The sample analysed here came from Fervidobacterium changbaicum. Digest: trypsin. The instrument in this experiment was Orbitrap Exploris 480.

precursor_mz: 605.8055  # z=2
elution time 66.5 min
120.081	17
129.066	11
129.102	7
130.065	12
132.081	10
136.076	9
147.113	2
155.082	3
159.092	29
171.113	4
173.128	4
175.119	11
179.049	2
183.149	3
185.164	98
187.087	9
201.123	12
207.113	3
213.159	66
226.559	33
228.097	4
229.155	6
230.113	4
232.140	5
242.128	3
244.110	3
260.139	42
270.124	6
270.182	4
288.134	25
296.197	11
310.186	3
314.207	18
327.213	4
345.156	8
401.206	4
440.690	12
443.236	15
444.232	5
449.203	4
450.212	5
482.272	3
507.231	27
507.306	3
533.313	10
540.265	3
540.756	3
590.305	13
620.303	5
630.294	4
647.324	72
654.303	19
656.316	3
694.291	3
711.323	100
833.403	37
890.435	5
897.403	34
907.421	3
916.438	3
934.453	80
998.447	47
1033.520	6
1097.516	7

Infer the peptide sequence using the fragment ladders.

A neutral mass of 1209.596 Da follows from the precursor at m/z 605.8055 with charge 2+.

Starting from water plus a proton (19.018), the y series reads from the C-terminus:
y1 175.119: +156.101 = R
y2 232.140: +57.021 = G
y4 450.212: +218.072 = tentatively A + M(+15.99), or M + S, order unknown
y5 507.231: +57.019 = G
y6 654.303: +147.072 = F
y7 711.323: +57.020 = G
y8 897.403: +186.080 = W
y9 998.447: +101.044 = T
y10 1097.516: +99.069 = V
How far from the last y ion to MH+? 113.09 = L/I

b ladder, read from the N-terminal end, beginning with a proton (1.007):
b2 213.159: +212.152 = tentatively L/I + V, order unknown
b3 314.207: +101.048 = T

Sequence with mass gaps: LVTWGFG[218.072 Da]GR. Each L may be isoleucine.

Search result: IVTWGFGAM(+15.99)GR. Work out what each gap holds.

AM(+15.99) accounts for the 218.072 gap (calc. 218.073).
Total: 1209.596 Da calculated, 1209.596 Da from the precursor.

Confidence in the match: very high, 99%
Annotated peaks: immonium F at 120.08, int GA at 129.07, immonium W at 159.09, int VT-CO at 173.13, y1 at 175.12, a2 at 185.16, int VT at 201.12, b2 at 213.16, y2 at 232.14, int TW-CO at 260.14, int TW-H2O at 270.12, int TW at 288.13, b3-H2O at 296.20, b3 at 314.21, int TWG at 345.16, y8-NH3^2+ at 440.69, y5-CH4SO at 443.24, y8^2+ at 449.20, y4 at 450.21, b4-H2O at 482.27, y5 at 507.23, y6-CH4SO at 590.31, y7-CH4SO at 647.32, y6 at 654.30, y7-NH3 at 694.29, y7 at 711.32, y8-CH4SO at 833.40, y8 at 897.40, y9-CH4SO at 934.45, y9 at 998.45, y10-CH4SO at 1033.52, y10 at 1097.52